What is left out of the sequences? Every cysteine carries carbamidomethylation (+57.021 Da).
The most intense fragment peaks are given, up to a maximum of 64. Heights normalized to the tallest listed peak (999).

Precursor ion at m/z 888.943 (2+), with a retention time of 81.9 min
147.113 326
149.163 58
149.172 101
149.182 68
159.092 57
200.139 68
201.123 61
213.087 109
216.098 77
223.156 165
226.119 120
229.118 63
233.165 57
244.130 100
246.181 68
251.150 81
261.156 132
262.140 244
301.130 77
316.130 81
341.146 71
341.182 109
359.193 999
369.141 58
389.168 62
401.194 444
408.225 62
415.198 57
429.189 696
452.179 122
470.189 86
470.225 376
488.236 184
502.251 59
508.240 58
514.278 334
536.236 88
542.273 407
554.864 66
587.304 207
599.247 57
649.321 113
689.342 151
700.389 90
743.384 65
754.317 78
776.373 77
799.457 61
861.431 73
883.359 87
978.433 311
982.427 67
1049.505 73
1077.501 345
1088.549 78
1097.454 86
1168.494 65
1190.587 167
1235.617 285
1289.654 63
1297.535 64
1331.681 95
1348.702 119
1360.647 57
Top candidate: AGYHIFSSDVIVEPDK 35%; or AGYHIFSSDVLVEPDK 30%; or AGYHLFSSDVLVEPDK 30%
These differ only by I and L, which have the same mass.
Observed mass: 1775.871 Da
Annotated peaks, taking the likeliest candidate:
y1	147.113
internal VE-CO	201.123
internal PD	213.087
internal HI-CO	223.156
internal VE	229.118
y2-H2O	244.130
internal HI	251.150
y2	262.140
internal YH	301.130
y3-H2O	341.182
y3	359.193
internal SSDV	389.168
a4	401.194
b4	429.189
y4-H2O	470.225
y4	488.236
a5	514.278
b5	542.273
y5	587.304
b6	689.342
y6	700.389
y13 2+	743.384
b7	776.373
y7	799.457
b9	978.433
a10	1049.505
b10	1077.501
y10	1088.549
b11	1190.587
y11	1235.617
b12	1289.654
y12-NH3	1331.681
y12	1348.702

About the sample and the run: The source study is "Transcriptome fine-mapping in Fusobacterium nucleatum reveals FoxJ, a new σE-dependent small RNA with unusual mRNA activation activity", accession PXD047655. The analysed material came from Fusobacterium nucleatum subsp. nucleatum ATCC 23726. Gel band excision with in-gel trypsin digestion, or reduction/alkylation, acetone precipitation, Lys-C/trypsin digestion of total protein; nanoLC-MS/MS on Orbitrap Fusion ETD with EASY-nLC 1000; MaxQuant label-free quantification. Sample details: strain: ATCC 23726; material: cells; genome: NZ_CP028109.1. The proteins underwent trypsin digestion. MS instrument: Orbitrap Fusion | fragmentation: HCD.